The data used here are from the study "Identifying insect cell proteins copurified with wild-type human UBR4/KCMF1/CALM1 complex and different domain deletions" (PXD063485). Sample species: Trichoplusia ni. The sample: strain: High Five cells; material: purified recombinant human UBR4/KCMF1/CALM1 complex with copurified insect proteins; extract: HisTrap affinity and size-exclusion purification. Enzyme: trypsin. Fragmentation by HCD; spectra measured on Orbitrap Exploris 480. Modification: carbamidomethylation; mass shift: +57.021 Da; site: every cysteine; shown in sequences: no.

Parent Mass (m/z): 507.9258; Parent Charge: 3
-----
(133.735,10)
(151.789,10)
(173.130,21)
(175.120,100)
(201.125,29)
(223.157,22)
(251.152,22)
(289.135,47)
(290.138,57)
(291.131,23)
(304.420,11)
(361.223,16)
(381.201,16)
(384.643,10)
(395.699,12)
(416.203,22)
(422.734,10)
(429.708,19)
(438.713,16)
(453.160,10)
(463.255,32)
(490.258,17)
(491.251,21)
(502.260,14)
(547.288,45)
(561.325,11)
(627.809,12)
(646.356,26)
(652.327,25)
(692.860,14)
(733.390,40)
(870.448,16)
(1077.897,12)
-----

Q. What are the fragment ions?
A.
| m/z | ion |
|---|---|
| 175.120 | y1+ |
| 223.157 | a2+ |
| 251.152 | b2+ |
| 361.223 | y3+ |
| 429.708 | b7-H2O++ |
| 438.713 | b7++ |
| 547.288 | y5+ |
| 627.809 | y11-NH3++ |
| 646.356 | y6+ |
| 652.327 | b5+ |
| 692.860 | y12++ |
| 733.390 | y7+ |
| 870.448 | y8+ |

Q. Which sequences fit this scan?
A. HLQLCHSVGEVSR
Reliability: 0.99

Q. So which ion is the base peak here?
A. m/z 175.120 = y1+; the last residue (R), charge 1+.

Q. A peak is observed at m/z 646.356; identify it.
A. The signal at m/z 646.356 corresponds to y6+, namely the last 6 residues (VGEVSR), charge 1+.